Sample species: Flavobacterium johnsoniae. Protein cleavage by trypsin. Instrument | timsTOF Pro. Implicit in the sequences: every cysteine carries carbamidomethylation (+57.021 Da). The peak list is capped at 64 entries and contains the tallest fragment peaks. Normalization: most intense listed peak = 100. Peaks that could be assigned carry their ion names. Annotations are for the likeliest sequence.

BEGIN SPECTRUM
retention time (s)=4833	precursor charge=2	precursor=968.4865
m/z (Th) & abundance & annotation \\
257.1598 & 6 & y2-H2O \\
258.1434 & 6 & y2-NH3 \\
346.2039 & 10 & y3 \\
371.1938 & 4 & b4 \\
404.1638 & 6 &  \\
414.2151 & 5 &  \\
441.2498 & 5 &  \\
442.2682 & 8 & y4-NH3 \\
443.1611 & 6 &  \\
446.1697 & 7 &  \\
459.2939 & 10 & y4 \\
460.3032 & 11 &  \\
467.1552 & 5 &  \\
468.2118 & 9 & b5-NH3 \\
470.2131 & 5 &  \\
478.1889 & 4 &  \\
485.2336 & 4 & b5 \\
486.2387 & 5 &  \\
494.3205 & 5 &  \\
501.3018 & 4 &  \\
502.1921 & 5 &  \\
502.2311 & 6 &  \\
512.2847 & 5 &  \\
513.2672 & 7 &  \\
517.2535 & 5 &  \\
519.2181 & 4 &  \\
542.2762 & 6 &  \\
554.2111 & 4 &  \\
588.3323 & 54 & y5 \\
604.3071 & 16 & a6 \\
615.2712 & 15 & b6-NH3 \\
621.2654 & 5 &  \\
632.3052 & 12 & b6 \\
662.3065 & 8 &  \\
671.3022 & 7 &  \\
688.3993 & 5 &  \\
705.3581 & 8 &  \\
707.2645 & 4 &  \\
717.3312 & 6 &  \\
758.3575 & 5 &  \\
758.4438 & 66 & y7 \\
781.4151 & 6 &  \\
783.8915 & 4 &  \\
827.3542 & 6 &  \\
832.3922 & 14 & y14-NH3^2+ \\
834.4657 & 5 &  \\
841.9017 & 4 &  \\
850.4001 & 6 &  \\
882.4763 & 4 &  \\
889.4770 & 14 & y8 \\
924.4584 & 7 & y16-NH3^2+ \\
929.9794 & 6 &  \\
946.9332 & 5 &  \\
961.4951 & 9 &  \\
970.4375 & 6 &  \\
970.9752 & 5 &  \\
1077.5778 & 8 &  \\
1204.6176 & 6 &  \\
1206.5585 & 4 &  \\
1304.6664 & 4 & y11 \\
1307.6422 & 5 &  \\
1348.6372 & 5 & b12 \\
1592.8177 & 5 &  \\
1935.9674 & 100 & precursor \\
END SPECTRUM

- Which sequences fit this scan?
  AAIDNFTQWMAVELAQK
Estimated probability: 0.99
Other contenders: none close

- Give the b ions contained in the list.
  b4, b5, b6 and b12.

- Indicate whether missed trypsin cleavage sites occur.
  Zero missed sites.

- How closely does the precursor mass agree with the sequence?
  The theoretical value, m/z 968.4853, yields a relative error of +1.2 ppm.

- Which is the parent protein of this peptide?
  NAD(P)-dependent dehydrogenase, short-chain alcohol dehydrogenase family (SAMN05444388_11266, A0A1M5TWQ8), residues 170 to 186 (shared; other genes: 1).